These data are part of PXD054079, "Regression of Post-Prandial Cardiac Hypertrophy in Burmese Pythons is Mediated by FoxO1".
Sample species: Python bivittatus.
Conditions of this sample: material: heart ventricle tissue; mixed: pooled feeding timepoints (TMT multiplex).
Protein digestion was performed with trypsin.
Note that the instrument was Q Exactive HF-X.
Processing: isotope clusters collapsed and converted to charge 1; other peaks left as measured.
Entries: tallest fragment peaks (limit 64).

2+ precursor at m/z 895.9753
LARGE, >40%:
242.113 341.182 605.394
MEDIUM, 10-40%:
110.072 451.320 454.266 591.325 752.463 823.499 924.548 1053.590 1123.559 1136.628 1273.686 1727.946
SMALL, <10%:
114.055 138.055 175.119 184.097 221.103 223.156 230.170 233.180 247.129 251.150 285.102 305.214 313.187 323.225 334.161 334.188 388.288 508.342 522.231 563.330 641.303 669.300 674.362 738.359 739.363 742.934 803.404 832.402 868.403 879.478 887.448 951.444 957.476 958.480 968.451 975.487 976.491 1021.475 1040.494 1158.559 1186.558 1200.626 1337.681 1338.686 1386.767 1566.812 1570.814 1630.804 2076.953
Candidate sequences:
1) [Acetyl]-AQVLHM[Oxidation]ETAFPGK[TMTpro]	99%
Share of listed intensity explained: 74%
Protein: KN motif and ankyrin repeat domain-containing protein 2 (KANK2, A0A9F5N3A5)
Observed mass: 1789.936 Da
Order not shown by the fragments: none
Ions assigned: Imm-H (110.072) | b1 (114.055) | int LH-CO (223.156) | b2 (242.113) | int LH (251.150) | int HM[Oxidation] (285.102) | cleaved tag (305.214) | a3 (313.187) | b3 (341.182) | y1 (451.320) | b4 (454.266) | y2 (508.342) | a5 (563.330) | b5 (591.325) | y3 (605.394) | b6-CH4SO (674.362) | b6 (738.359) | y4 (752.463) | b7-CH4SO (803.404) | y5 (823.499) | y6 (924.548) | b8 (968.451) | b9-CH4SO (975.487) | b9-H2O (1021.475) | y7 (1053.590) | y8-CH4SO (1136.628) | a10 (1158.559) | b10 (1186.558) | y8 (1200.626) | y9-CH4SO (1273.686) | y9 (1337.681) | y10-CH4SO (1386.767)